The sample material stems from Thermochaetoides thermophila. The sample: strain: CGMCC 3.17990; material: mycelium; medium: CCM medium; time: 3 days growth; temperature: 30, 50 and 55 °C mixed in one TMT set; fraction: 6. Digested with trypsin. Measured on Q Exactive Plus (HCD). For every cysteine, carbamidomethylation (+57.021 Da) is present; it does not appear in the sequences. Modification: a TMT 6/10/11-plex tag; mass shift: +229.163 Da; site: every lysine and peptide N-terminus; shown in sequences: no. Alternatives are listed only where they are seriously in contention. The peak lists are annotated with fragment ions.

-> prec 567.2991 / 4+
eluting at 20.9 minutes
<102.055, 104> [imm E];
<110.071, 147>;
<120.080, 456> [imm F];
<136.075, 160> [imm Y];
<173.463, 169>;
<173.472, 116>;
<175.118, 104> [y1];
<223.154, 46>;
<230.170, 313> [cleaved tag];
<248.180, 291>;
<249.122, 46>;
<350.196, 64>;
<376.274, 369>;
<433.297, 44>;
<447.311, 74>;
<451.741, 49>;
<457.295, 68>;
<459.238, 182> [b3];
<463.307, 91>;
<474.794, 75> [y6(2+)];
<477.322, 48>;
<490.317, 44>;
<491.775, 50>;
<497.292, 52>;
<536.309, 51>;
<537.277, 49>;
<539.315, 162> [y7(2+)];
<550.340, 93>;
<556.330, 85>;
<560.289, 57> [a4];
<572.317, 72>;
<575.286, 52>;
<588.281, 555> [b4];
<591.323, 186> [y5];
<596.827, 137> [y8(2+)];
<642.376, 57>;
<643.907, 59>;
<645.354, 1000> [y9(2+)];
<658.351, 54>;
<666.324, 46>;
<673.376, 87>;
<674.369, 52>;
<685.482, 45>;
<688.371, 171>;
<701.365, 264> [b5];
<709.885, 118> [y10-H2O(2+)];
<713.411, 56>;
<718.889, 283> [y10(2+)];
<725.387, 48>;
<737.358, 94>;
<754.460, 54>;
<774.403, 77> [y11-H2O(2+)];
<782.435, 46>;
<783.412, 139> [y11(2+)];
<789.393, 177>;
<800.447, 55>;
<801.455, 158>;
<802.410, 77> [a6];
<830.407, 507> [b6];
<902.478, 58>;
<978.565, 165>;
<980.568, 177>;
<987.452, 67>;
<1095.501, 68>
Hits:
1) GGDEIEFPDEKPGYVR [secure, 99%]
Modified residues: only the fixed ones | Molecular formula: C96[13C]8H158N22[15N]2O32 | Calculated mass: 2265.1683 Da | Precursor error: -0.4 ppm | Bonds covered: 10 of 15 | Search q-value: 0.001 | Protein's organism: Chaetomium thermophilum | Stretches of unproven order: G1-D3, P12-V15